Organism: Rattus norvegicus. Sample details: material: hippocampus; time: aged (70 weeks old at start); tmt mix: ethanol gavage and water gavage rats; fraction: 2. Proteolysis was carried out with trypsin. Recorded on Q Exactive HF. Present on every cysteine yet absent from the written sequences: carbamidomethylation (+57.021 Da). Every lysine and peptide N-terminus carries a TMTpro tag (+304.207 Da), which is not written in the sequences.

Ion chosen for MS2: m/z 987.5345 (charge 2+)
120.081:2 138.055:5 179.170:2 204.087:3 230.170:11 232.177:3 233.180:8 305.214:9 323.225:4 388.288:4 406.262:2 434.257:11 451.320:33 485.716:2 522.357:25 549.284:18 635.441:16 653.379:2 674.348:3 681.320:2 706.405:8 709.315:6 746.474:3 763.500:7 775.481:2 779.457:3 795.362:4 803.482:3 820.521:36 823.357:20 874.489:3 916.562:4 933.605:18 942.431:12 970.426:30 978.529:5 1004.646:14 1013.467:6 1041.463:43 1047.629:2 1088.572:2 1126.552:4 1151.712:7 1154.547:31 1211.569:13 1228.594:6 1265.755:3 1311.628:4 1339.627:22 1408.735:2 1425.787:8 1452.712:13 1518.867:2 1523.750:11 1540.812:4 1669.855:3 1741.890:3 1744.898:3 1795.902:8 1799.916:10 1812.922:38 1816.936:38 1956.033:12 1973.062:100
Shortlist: {"EDCNFALGQLAK": "99%"}
Elemental formula: C74[13C]14H142N18[15N]4O26S | Precursor mass error: +0.4 ppm | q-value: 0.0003 | Observed mass: 1973.054 Da | Order taken from the database: none
Fragment assignments: y1 at 451.320, y2 at 522.357, y3 at 635.441, y4 at 763.500, y5 at 820.521, y6 at 933.605, y7 at 1004.646, y8 at 1151.712, y9 at 1265.755, y10 at 1425.787, y11 at 1540.812, b1 at 434.257, b2 at 549.284, b3 at 709.315, b4 at 823.357, b5 at 970.426, b6 at 1041.463, b7 at 1154.547, b8 at 1211.569, b9 at 1339.627, b10 at 1452.712, b11 at 1523.750, y4-NH3 at 746.474, a1 at 406.262, a3 at 681.320, a4 at 795.362, a5 at 942.431, a6 at 1013.467, a7 at 1126.552, a9 at 1311.628, p-H2O++ at 978.529, F immonium at 120.081, whole tag at 305.214